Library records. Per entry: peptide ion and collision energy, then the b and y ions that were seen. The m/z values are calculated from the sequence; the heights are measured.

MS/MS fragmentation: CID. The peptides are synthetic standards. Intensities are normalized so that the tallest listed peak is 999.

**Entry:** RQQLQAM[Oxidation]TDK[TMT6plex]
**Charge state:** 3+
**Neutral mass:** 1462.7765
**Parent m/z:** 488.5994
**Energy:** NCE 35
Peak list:
263.66 69 "b4^2"
285.17 55 "b2"
296.68 125 "y3^2"
327.69 250 "b5^2"
363.21 389 "b6^2"
370.20 305 "y4^2"
376.28 680 "y1"
405.72 638 "y5^2"
413.23 222 "b3"
436.72 999 "b7^2"
469.74 264 "y6^2"
526.31 444 "b4"
544.76 389 "b9^2"
590.32 83 "y8^2"
592.35 680 "y3"
654.37 791 "b5"
725.41 361 "b6"
739.39 111 "y4"
810.42 83 "y5"
872.44 69 "b7"
END

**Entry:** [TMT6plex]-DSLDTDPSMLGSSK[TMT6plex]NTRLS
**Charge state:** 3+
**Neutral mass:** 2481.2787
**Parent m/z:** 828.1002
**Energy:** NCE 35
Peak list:
345.20 30 "b1"
432.23 10 "b2"
545.31 20 "b3"
589.84 10 "y9^2"
646.38 20 "y10^2"
660.34 110 "b4"
755.42 60 "y12^2"
761.39 30 "b5"
803.94 999 "y13^2"
876.41 450 "b6"
911.98 80 "y15^2"
947.58 10 "y6"
969.49 10 "y16^2"
1060.50 20 "b8"
1069.55 30 "y18^2"
1121.65 10 "y8"
1178.67 30 "y9"
END

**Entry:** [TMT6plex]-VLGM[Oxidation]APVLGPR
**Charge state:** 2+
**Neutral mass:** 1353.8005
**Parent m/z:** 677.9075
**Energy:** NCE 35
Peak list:
329.24 20 "b1"
442.32 10 "b2"
646.38 999 "b4"
913.54 20 "b7"
1026.62 20 "b8"
END